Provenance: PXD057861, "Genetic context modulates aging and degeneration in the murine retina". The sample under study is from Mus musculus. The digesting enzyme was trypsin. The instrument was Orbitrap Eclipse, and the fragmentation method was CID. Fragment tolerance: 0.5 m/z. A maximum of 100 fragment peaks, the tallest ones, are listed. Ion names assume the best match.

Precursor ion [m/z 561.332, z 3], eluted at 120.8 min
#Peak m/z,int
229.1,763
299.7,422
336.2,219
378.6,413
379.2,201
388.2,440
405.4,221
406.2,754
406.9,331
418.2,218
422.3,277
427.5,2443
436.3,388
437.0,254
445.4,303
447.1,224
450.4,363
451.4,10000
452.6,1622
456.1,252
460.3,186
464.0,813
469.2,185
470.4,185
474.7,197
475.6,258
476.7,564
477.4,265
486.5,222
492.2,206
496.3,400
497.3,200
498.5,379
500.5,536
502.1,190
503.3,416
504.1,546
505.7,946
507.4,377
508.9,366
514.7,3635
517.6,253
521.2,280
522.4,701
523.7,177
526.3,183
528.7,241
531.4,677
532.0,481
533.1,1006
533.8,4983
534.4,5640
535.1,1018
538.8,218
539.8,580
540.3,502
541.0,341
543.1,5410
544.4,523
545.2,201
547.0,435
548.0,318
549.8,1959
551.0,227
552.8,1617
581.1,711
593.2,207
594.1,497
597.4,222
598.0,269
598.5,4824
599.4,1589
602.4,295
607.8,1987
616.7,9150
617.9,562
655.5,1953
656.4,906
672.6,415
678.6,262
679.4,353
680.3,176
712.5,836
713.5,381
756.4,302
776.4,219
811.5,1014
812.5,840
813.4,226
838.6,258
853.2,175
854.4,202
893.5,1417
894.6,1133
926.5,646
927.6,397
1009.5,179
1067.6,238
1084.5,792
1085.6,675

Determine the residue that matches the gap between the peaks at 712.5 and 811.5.
The distance between the peaks is 99.0, which fits the residue mass of valine (V), 99.1.

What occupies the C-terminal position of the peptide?
K (lysine).

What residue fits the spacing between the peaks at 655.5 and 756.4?
The two peaks differ by 100.9; this matches threonine (T), residue mass 101.0.

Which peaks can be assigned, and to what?
b1: 418.2
y5-18^2: 427.5
y5^2: 436.3
y1: 451.4
b5^2: 464.0
b6^2: 514.7
b7-18^2: 533.8
b7^2: 543.1
y2: 598.5
y2 isotope: 599.4
b8^2: 616.7
y3: 655.5
y3 isotope: 656.4
b3: 712.5
b3 isotope: 713.5
y4: 756.4
b4: 811.5
b5: 926.5
b5 isotope: 927.6

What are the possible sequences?
(tmtpro)-LFFVDTGFK(tmtpro) (99%)

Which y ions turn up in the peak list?
y1, y2, y3, y4 and y5.

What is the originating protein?
Ribosome biogenesis protein NOP53 (Nop53, Q8BK35), residues 86 to 94.

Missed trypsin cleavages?
Missed cleavages: none.